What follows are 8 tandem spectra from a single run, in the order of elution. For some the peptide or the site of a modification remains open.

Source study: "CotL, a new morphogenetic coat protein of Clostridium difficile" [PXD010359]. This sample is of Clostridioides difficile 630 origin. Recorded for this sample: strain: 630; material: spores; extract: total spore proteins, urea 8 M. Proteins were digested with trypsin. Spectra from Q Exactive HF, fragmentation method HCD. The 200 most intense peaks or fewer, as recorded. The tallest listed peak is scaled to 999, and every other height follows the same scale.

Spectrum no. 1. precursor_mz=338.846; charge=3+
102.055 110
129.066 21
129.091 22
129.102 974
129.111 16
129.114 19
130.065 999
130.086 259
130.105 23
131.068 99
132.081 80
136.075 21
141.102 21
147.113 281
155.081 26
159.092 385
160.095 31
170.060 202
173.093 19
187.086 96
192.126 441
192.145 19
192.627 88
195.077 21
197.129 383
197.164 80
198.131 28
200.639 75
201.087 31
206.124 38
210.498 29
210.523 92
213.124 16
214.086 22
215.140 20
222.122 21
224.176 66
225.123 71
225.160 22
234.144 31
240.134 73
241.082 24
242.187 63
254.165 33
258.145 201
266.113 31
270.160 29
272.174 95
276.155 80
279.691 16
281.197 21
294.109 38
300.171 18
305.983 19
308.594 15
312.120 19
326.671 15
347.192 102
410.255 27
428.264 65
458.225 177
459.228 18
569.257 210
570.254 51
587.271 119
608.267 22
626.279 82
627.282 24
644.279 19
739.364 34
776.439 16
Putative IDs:
- KLWEE[-18.0106]AEK: likely
- KLWE[-18.0106]EAEK: unlikely
Localization is not certain.
From protein: Uncharacterized protein (CD630_15810, Q186D6); Organism: Clostridioides difficile
Fragment assignments under the best match:
129.10  y1-H2O
159.09  immonium W
147.11  y1
130.09  y1-NH3
569.26  y5-H2O
258.15  y2-H2O
458.23  y4
587.27  y5
102.06  immonium E
347.19  y3
276.16  y2
224.18  b2-H2O
428.26  b3
242.19  b2
294.11  int(EE[-18.0106]A-H2O)
206.12  b3-NH3++
160.10  immonium W 13C
410.26  b3-H2O
225.16  b2-NH3
312.12  int(EE[-18.0106]A)
459.23  y4 13C

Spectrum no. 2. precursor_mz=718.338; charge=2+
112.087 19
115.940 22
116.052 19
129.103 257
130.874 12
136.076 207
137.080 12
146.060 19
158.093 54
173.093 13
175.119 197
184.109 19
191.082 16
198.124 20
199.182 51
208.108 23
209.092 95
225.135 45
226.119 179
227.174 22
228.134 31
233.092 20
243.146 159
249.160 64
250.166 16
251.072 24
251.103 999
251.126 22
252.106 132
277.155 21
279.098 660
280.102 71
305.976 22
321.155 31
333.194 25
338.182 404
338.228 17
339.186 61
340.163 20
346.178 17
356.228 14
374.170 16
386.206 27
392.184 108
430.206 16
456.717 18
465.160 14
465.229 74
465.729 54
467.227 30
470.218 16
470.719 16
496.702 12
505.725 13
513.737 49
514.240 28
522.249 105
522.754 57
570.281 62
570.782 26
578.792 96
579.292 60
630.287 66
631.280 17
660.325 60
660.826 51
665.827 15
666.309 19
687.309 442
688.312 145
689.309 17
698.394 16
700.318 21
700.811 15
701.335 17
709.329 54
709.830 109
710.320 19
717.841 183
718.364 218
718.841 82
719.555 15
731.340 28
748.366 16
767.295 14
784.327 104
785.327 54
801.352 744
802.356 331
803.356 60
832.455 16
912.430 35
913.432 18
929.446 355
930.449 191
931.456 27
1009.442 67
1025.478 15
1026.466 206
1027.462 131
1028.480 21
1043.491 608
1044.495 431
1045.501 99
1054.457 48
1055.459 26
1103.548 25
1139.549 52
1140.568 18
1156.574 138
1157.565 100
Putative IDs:
- DYINKNGYEYR via the M+1 peak: confident
Mods: none; Chemical formula: C64H91N17O21; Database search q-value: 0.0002; From protein: Peroxiredoxin (cotE, Q18BV5); Organism: Clostridioides difficile; Stretches of unproven order: none
Fragment assignments:
251.10  a2
801.35  y6
279.10  b2
1043.49  y8
687.31  y5
1044.50  y8 13C
338.18  y2
929.45  y7
802.36  y6 13C
136.08  immonium Y
1026.47  y8-NH3
175.12  y1
930.45  y7 13C
717.84  precursor++
243.15  int(NK)
688.31  y5 13C
1156.57  y9
252.11  a2 13C
1027.46  y8-NH3 13C
709.83  precursor-NH3++ 13C
392.18  b3
522.25  y8++
784.33  y6-NH3
1045.50  y8 13C2
578.79  y9++
465.23  y7++
280.10  b2 13C
630.29  y4
249.16  int(YI-CO)
570.28  y9-NH3++
339.19  y2 13C
579.29  y9++ 13C
803.36  y6 13C2
660.33  y10++
522.75  y8++ 13C
158.09  y1-NH3
785.33  y6-NH3 13C
465.73  y7++ 13C
709.33  precursor-NH3++
1139.55  y9-NH3
660.83  y10++ 13C
513.74  y8-NH3++
321.16  y2-NH3
228.13  int(IN)
467.23  y3
731.34  b6-NH3
514.24  y8-NH3++ 13C
931.46  y7 13C2
570.78  y9-NH3++ 13C
277.16  int(YI)
112.09  immonium R-NH3
456.72  y7-NH3++
374.17  b3-H2O
748.37  b6
250.17  int(YI-CO) 13C
1025.48  y8-H2O
356.23  int(INK)
137.08  immonium Y 13C

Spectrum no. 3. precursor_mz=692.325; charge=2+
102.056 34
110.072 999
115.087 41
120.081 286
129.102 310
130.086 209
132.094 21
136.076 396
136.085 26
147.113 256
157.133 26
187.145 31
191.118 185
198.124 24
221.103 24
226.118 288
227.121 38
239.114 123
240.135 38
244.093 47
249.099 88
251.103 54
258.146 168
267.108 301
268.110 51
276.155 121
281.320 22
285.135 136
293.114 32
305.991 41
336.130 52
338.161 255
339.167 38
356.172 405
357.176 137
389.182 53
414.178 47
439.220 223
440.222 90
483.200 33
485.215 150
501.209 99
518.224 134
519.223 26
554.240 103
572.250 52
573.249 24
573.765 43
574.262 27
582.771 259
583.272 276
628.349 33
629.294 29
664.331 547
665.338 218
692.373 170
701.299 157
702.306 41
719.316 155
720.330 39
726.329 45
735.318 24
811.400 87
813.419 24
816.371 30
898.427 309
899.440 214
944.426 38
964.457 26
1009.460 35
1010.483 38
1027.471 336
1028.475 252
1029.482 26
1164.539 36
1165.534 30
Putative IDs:
- AFHESFPQYEK via the M+1 peak: confident
Mods: none; Chemical formula: C65H87N15O19; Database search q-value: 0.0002; From protein: Diaminopropionate ammonia-lyase (dpaL1, Q181U9); Organism: Clostridioides difficile; Stretches of unproven order: A1-F2
Fragment assignments:
110.07  immonium H
664.33  y5
356.17  b3
136.08  immonium Y
1027.47  y8
129.10  y1-H2O
898.43  y7
267.11  int(HE)
226.12  int(PQ)
120.08  immonium F
583.27  y9++ 13C
582.77  y9++
147.11  y1
338.16  b3-H2O
1028.48  y8 13C
439.22  y3
665.34  y5 13C
130.09  y1-NH3
191.12  a2
258.15  y2-H2O
701.30  b6-H2O
719.32  b6
485.22  b4
357.18  b3 13C
285.14  int(FH)
518.22  int(PQYE)
239.11  int(HE-CO)
276.16  y2
501.21  int(FHES)
440.22  y3 13C
249.10  int(HE-H2O)
811.40  y6
389.18  int(PQY)
572.25  b5
268.11  int(HE) 13C
414.18  int(FHE)
573.77  y9-H2O++
702.31  b6-H2O 13C
227.12  int(PQ) 13C
944.43  b8
339.17  b3-H2O 13C
1164.54  y9
1009.46  y8-H2O
102.06  immonium E
293.11  int(YE)
1165.53  y9 13C
816.37  b7
574.26  y9-H2O++ 13C
519.22  int(PQYE) 13C
1029.48  y8 13C2
573.25  b5 13C
198.12  int(PQ-CO)

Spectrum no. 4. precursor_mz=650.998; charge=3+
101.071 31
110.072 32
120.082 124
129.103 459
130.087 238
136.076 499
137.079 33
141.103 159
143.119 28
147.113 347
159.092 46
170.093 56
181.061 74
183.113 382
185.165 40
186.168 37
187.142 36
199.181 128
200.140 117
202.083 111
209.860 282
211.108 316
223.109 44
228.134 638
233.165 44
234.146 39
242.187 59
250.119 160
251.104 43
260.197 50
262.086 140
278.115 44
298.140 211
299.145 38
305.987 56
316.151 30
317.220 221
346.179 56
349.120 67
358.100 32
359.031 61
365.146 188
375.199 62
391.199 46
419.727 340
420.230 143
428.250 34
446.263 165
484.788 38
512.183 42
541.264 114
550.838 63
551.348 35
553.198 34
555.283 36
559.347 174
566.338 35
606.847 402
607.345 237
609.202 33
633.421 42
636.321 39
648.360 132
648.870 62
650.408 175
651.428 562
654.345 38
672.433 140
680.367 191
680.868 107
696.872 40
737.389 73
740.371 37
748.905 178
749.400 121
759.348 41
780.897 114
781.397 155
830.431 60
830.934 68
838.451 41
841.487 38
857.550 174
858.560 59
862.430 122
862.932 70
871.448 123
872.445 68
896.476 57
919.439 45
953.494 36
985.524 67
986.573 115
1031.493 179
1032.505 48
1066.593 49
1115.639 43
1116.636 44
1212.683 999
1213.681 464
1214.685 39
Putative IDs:
- LNYSNM[+15.9949]PEEK[+57.0215]IIEGIK: probable
Mods: oxidation on M6 and carbamidomethylation on K10; Chemical formula: C85H139N21O29S; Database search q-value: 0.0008; From protein: Aminotransferase (CD630_36640, Q181R8); Organism: Clostridioides difficile; Stretches of unproven order: none
Fragment assignments:
1212.68  y10
228.13  b2
136.08  immonium Y
1213.68  y10 13C
129.10  y1-H2O
606.85  y10++
147.11  y1
211.11  b2-NH3
130.09  y1-NH3
607.35  y10++ 13C
317.22  y3
680.37  y11++
365.15  int(NYS)
748.91  y13-CH4SO++
857.55  y7
559.35  y5
446.26  y4
250.12  int(NY-CO)
781.40  y13++ 13C
262.09  int(NM[+15.9949])
672.43  y6
862.43  y14++
749.40  y13-CH4SO++ 13C
200.14  a2
986.57  y8
780.90  y13++
541.26  int(PEEK[+57.0215])
202.08  int(SN)
680.87  y11++ 13C
737.39  y12++
862.93  y14++ 13C
830.93  y14-CH4SO++ 13C
349.12  int(SNM[+15.9949])
830.43  y14-CH4SO++
242.19  y2-H2O
858.56  y7 13C
260.20  y2
391.20  b3
919.44  y15++
278.12  int(NY)
223.11  int(YS-CO)
1116.64  y9 13C
251.10  int(YS)
1115.64  y9
512.18  int(YSNM[+15.9949])
1214.69  y10 13C2
654.35  int(PEEK[+57.0215]I)
484.79  y8-H2O++
428.25  y4-H2O
137.08  immonium Y 13C

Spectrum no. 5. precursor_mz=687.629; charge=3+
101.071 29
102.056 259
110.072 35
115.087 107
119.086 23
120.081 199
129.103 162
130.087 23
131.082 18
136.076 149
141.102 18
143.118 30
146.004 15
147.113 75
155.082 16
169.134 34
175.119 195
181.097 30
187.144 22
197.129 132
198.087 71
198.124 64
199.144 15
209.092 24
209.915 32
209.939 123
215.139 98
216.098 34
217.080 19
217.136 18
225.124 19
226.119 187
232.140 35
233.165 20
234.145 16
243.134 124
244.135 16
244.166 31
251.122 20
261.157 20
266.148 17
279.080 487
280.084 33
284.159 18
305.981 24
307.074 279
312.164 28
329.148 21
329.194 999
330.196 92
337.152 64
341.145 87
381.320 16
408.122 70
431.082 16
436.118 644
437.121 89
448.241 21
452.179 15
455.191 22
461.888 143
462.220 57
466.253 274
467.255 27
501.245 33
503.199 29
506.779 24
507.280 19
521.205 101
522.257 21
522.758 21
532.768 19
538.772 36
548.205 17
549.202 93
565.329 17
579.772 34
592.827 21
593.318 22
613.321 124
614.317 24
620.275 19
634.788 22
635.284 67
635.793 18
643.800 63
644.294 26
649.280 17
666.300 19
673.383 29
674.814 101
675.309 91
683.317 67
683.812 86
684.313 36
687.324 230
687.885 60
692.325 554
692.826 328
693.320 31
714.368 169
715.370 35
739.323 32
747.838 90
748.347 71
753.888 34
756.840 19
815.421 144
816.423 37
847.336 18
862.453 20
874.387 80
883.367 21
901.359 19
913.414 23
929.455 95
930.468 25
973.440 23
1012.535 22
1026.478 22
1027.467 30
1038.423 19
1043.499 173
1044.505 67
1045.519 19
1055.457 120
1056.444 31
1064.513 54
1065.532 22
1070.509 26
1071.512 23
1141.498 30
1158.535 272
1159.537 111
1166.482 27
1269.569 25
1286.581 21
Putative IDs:
- C[+39.9949]YEIEPQDNNTTFHPGR: likely
Fragment assignments:
329.19  y3
436.12  b3
692.33  y12++
279.08  a2
692.83  y12++ 13C
307.07  b2
466.25  y4
1158.54  y10
102.06  immonium E
120.08  immonium F
175.12  y1
226.12  int(PQ)
1043.50  y9
714.37  y6
136.08  immonium Y
815.42  y7
243.13  int(EI)
613.32  y5
1159.54  y10 13C
521.21  a4
215.14  int(EI-CO)
929.46  y8
549.20  b4
330.20  y3 13C
747.84  y13-H2O++
437.12  b3 13C
341.15  int(PQD)
683.81  y12-NH3++
198.09  int(NT-H2O)
408.12  a3
635.28  y11-NH3++
1044.51  y9 13C
683.32  y12-H2O++
198.12  int(PQ-CO)
643.80  y11++
816.42  y7 13C
684.31  y12-NH3++ 13C
232.14  y2
110.07  immonium H
715.37  y6 13C
579.77  y10++
216.10  int(NT)
280.08  a2 13C
1141.50  y10-NH3
101.07  immonium Q
312.16  y3-NH3
467.26  y4 13C
1269.57  y11-NH3
455.19  int(PQDN)
1026.48  y9-NH3
634.79  y11-H2O++
522.26  y9++
448.24  y4-H2O
1286.58  y11
522.76  y9++ 13C
225.12  int(EI-H2O)
756.84  y13++
244.14  int(EI) 13C
155.08  int(PG)

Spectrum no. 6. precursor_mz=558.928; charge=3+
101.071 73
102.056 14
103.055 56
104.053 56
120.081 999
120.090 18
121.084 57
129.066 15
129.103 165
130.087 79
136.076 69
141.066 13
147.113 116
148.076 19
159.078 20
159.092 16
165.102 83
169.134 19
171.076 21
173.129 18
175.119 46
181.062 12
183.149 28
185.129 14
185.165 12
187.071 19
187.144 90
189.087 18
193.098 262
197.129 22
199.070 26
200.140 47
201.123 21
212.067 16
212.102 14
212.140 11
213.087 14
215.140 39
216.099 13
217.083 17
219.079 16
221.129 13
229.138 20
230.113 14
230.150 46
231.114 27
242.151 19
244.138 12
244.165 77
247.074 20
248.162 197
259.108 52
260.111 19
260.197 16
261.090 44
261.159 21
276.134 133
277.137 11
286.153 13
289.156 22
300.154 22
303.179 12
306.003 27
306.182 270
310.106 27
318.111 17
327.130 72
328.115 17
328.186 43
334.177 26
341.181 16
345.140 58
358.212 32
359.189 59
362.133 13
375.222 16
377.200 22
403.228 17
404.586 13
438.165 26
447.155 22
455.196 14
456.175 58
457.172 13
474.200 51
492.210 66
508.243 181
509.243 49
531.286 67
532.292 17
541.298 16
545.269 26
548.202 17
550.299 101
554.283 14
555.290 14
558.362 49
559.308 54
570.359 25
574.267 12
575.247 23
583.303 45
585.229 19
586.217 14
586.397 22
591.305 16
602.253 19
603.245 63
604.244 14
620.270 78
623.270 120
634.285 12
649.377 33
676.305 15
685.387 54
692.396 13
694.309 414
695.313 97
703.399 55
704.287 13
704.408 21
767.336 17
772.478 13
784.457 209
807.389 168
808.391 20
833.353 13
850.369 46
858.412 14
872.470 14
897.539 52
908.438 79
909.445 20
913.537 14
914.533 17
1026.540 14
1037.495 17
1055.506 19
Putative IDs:
- FQN[+0.9840]TQFTIADMETK: probable
Mods: deamidation on N3; Chemical formula: C73H111N17O26S; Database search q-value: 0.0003; From protein: Acyl-CoA dehydrogenase, short-chain specific (acdB, Q188I5); Organism: Clostridioides difficile; Stretches of unproven order: F1-Q2, N3-T4
Fragment assignments:
120.08  immonium F
694.31  y6
248.16  y2
508.24  y4
807.39  y7
129.10  y1-H2O
276.13  b2
623.27  y5
147.11  y1
695.31  y6 13C
187.14  int(TI-CO)
908.44  y8
130.09  y1-NH3
620.27  b5
101.07  immonium Q
327.13  int(QN[+0.9840]T-H2O)
492.21  b4
603.25  b5-NH3
359.19  y3-H2O
345.14  int(QN[+0.9840]T)
121.08  immonium F 13C
104.05  immonium M
259.11  b2-NH3
474.20  b4-H2O
509.24  y4 13C
230.15  y2-H2O
850.37  b7-H2O
261.09  int(ME)
215.14  int(TI)
199.07  int(N[+0.9840]T-H2O)
377.20  y3
300.15  int(IAD)
447.16  int(ADME)
197.13  int(TI-H2O)
808.39  y7 13C
247.07  int(DM)
909.45  y8 13C
159.08  int(AD-CO)
602.25  b5-H2O
1055.51  y9
187.07  int(AD)
260.11  b2-NH3 13C
189.09  int(N[+0.9840]T-CO)
318.11  int(ADM)
767.34  b6
217.08  int(N[+0.9840]T)
1037.50  y9-H2O
219.08  int(DM-CO)
212.10  int(TQ-H2O)
185.13  int(IA)
230.11  int(TQ)
102.06  immonium E
604.24  b5-NH3 13C
277.14  b2 13C

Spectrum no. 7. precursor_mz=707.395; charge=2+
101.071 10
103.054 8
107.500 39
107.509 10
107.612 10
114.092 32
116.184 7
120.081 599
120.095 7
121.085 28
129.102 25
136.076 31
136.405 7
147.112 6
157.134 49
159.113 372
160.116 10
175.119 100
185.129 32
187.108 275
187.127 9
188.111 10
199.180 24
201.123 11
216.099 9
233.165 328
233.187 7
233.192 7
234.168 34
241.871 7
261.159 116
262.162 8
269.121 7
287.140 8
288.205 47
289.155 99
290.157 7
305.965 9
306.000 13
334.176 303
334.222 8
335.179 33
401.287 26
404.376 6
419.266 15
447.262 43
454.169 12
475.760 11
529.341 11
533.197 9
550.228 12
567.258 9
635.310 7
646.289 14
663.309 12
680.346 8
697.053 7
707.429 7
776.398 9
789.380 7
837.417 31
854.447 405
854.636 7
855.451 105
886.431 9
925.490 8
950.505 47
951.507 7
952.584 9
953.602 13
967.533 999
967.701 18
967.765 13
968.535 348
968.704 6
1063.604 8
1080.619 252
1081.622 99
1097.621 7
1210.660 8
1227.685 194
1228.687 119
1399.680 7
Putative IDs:
- SVFIID[-18.0106]NNQILR: probable
Mods: dehydration on D6; Chemical formula: C64H104N18O18; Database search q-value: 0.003; From protein: Peroxiredoxin (cotE, Q18BV5); Organism: Clostridioides difficile; Stretches of unproven order: S1-V2, D6-N8
Fragment assignments:
967.53  y8
120.08  immonium F
854.45  y7
159.11  a2
968.54  y8 13C
233.17  int(FI-CO)
334.18  b3
187.11  b2
1080.62  y9
1227.69  y10
1228.69  y10 13C
261.16  int(FI)
855.45  y7 13C
175.12  y1
1081.62  y9 13C
950.51  y8-NH3
288.21  y2
447.26  b4
234.17  int(FI-CO) 13C
335.18  b3 13C
837.42  y7-NH3
121.09  immonium F 13C
401.29  y3
419.27  a4
454.17  int(D[-18.0106]NNQ)
475.76  y8-NH3++
529.34  y4
160.12  a2 13C
101.07  immonium Q
188.11  b2 13C
1210.66  y10-NH3
262.16  int(FI) 13C
951.51  y8-NH3 13C

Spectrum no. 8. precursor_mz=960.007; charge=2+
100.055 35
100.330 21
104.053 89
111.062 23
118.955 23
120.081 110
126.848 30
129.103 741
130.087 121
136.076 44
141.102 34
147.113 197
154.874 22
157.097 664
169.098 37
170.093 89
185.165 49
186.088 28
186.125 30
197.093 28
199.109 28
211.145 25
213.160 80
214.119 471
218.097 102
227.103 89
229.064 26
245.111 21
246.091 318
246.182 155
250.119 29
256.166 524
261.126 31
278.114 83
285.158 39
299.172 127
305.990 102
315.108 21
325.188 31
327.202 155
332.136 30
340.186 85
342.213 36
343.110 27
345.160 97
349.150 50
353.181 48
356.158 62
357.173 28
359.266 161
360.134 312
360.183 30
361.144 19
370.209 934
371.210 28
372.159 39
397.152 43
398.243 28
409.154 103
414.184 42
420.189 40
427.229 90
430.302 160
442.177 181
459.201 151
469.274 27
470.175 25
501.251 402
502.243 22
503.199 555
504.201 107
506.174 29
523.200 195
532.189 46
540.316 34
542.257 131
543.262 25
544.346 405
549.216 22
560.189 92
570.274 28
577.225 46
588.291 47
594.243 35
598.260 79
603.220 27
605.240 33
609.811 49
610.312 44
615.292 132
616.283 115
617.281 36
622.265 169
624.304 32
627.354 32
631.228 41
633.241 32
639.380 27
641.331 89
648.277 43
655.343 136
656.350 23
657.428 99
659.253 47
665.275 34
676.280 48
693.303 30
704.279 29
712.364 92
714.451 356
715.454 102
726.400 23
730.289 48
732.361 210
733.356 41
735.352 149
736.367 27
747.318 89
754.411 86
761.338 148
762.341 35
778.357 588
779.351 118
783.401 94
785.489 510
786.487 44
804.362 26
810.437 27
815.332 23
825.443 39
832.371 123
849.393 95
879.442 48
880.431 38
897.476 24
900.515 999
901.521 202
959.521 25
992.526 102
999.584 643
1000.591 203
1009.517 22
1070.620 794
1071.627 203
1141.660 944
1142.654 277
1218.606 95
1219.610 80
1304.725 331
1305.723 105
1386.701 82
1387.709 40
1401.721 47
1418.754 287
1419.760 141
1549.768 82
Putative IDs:
- [+43.0058]-IVNMNYAAVDAGINALVK: probable
Mods: carbamylation on the N-terminus; Chemical formula: C84H139N23O26S; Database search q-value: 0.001; From protein: Pyruvate:ferredoxin oxidoreductase (pfo, Q183B6); Organism: Clostridioides difficile; Stretches of unproven order: none
Fragment assignments:
900.52  y9
1141.66  y12
370.21  b3
1070.62  y11
129.10  a1
157.10  b1
999.58  y10
778.36  b6
256.17  b2
785.49  y8
214.12  int(VN)
544.35  y5
501.25  b4
714.45  y7
1304.73  y13
246.09  int(NM)
360.13  int(NMN)
1418.75  y14
1142.65  y12 13C
1000.59  y10 13C
1071.63  y11 13C
901.52  y9 13C
147.11  y1
523.20  int(NMNY)
359.27  y3
430.30  y4
246.18  y2
459.20  int(VNMN)
1419.76  y14 13C
615.29  b5
299.17  int(INA)
832.37  b7-NH3
130.09  y1-NH3
1305.72  y13 13C
409.15  int(MNY)
218.10  int(NM-CO)
715.45  y7 13C
657.43  y6
345.16  int(VNM)
849.39  b7
104.05  immonium M
278.11  int(NY)
213.16  int(LV)
598.26  b5-NH3
349.15  int(NYA)
185.17  int(LV-CO)
353.18  b3-NH3
786.49  y8 13C
136.08  immonium Y
420.19  int(NYAA)
285.16  int(GIN)
342.21  a3
186.13  int(VN-CO)
250.12  int(NY-CO)
371.21  b3 13C
186.09  int(NA)
398.24  int(NALV)